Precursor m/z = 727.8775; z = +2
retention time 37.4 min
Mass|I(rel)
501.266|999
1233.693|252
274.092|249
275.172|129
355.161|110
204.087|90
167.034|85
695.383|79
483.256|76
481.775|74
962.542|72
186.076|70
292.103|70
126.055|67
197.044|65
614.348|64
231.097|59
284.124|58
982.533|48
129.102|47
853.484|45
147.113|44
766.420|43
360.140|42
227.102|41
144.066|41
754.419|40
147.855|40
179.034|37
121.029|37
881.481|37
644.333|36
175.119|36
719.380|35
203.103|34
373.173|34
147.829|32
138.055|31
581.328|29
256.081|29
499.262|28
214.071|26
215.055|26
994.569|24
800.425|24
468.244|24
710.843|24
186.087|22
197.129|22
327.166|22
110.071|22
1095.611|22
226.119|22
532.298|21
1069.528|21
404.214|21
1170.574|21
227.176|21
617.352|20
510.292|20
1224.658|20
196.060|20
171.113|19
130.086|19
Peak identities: 110.071 -> imm(H) | 129.102 -> y1-H2O | 130.086 -> y1-NH3 | 147.113 -> y1 | 203.103 -> a2 | 231.097 -> b2 | 360.140 -> b3 | 483.256 -> y9-NH3++ | 754.419 -> y7 | 853.484 -> y8 | 982.533 -> y9 | 1095.611 -> y10 | 1224.658 -> y11
Interpretation: TEELEVSNGHLVK
Confidence: 90%
Mods: none; Elemental formula: C62H103N17O23; Calculated monoisotopic mass: 1453.7413 Da; Precursor error: -0.6 ppm; Intensity explained: 13%; Bond coverage: 6 of 12; Neutral mass: 1453.740 Da; Residues the ladder does not order: T1-E2, S7-V12

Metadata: Sample source (organism): Mus musculus. The study asks how SNAPIN promotes pancreatic beta cell growth. Flag-tagged SNAPIN or an empty vector was expressed in mouse Min6 beta cells and immunoprecipitated with Flag beads in triplicate, and the bound proteins were identified by LC-MS/MS to find SNAPIN-interacting proteins. Sample conditions: strain: Min6; material: pancreatic beta cell line cells; treatment: anti-Flag pull-down; extract: Flag immunoprecipitation eluate. Digestion enzyme: trypsin. Instrument and fragmentation method: Orbitrap Fusion Lumos, HCD.